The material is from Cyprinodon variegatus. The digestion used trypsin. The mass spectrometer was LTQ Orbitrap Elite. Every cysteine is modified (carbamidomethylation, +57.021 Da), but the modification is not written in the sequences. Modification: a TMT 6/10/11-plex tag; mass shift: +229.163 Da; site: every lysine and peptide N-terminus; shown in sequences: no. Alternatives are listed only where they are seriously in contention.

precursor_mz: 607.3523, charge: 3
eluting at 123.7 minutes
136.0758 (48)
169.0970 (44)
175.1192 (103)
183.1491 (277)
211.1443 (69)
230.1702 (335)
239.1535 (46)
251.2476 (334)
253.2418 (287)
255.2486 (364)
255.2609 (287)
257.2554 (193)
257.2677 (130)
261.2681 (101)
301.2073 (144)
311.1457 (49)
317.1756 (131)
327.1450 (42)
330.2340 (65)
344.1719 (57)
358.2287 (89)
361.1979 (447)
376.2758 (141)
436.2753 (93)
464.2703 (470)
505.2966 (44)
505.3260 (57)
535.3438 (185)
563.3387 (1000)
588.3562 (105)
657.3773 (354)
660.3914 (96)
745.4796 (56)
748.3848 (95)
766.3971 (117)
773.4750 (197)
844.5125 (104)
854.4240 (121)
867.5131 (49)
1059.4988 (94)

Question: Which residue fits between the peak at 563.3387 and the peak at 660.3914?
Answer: Observed difference: 97.0527. Matching residue: proline (P). Residue mass: 97.0528.

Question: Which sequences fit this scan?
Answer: {"AYVPIAPICTEK": "99%"}

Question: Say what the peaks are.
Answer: {"563.3387": "b3", "464.2703": "b2", "230.1702": "tag ion", "183.1491": "internal-PI-CO", "773.4750": "b5", "535.3438": "a3", "301.2073": "b1", "376.2758": "y1", "766.3971": "y4", "588.3562": "y3-H2O", "844.5125": "b6", "660.3914": "b4", "748.3848": "y4-H2O", "436.2753": "a2", "211.1443": "internal-PI", "745.4796": "a5", "136.0758": "imm(Y)", "169.0970": "internal-AP"}

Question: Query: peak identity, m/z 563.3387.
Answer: m/z 563.3387, ion b3, the first 3 residues (AYV), charge 1+.

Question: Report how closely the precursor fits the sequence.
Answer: The expected m/z is 607.3513, making the error +1.7 ppm.

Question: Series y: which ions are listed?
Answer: y1 and y4.